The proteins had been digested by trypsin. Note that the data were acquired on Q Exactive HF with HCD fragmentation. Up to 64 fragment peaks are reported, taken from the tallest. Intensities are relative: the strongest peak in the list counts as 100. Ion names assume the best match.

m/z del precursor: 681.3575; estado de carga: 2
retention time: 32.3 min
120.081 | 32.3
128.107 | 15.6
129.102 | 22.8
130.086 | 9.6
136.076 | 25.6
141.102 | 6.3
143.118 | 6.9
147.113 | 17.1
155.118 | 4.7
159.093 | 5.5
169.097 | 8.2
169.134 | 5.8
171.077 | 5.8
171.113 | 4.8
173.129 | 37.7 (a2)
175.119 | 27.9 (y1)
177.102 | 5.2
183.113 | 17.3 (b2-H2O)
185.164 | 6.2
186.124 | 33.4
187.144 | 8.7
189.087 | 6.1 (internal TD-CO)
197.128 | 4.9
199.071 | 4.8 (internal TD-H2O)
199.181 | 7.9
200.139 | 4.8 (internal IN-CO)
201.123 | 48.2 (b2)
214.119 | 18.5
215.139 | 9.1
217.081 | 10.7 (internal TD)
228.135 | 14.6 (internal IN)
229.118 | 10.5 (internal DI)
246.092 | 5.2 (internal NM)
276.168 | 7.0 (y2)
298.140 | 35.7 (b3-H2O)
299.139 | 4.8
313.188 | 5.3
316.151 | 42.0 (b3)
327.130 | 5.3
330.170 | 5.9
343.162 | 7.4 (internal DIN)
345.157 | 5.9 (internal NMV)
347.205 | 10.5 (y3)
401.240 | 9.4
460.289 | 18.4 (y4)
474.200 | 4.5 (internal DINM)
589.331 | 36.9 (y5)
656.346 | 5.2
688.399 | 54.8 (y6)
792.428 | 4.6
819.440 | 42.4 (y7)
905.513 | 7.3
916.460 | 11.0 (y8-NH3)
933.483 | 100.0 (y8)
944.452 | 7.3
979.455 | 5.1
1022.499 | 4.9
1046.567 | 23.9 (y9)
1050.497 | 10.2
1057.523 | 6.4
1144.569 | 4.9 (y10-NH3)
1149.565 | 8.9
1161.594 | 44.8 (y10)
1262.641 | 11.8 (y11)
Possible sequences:
- VTDINMVELATR 0.99
Modified residues: none
Molecular formula: C57H100N16O20S
Mass error: -1.2 ppm
Cleavages seen: 11 of 11
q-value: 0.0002
Stretches of unproven order: none